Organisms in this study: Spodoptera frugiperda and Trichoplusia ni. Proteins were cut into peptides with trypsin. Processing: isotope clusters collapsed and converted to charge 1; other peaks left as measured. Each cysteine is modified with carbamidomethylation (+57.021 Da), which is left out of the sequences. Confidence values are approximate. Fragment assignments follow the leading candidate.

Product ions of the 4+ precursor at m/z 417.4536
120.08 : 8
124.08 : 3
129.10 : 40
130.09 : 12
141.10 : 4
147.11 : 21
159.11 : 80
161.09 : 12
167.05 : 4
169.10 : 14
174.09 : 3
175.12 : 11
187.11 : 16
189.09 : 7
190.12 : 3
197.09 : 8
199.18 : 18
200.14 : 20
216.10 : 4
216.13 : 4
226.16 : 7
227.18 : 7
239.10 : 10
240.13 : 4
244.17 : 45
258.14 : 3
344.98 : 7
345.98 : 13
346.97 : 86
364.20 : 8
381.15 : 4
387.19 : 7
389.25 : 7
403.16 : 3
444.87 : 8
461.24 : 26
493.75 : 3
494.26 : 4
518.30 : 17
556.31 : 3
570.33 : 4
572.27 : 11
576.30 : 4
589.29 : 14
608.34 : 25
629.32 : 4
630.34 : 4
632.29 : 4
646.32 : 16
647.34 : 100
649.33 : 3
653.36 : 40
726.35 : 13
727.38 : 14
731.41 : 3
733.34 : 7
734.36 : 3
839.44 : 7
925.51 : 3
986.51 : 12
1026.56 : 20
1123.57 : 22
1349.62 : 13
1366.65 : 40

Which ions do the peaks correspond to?
120.08 = imm F | 129.10 = y1-H2O | 130.09 = y1-NH3 | 147.11 = y1 | 174.09 = a2 | 258.14 = y2-H2O | 381.15 = NEH internal | 387.19 = y3-NH3 | 461.24 = y4 | 493.75 = y8²⁺ | 494.26 = y8²⁺ iso1 | 572.27 = y5-NH3 | 589.29 = y5 | 632.29 = b11²⁺ | 726.35 = y6 | 839.44 = y7 | 986.51 = y8 | 1123.57 = y9 | 1349.62 = y11-NH3 | 1366.65 = y11

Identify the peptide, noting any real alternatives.
NSVNEHFIHQGQEK
Confidence: secure, 99%

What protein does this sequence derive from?
Metal transporter CNNM4-like (LOC113505583, A0A7E5WVI5, Trichoplusia ni), residues 301 to 314.

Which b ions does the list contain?
b11.

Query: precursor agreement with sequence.
Theory gives m/z 417.4538; the error is then -0.4 ppm.

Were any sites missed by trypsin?
Zero.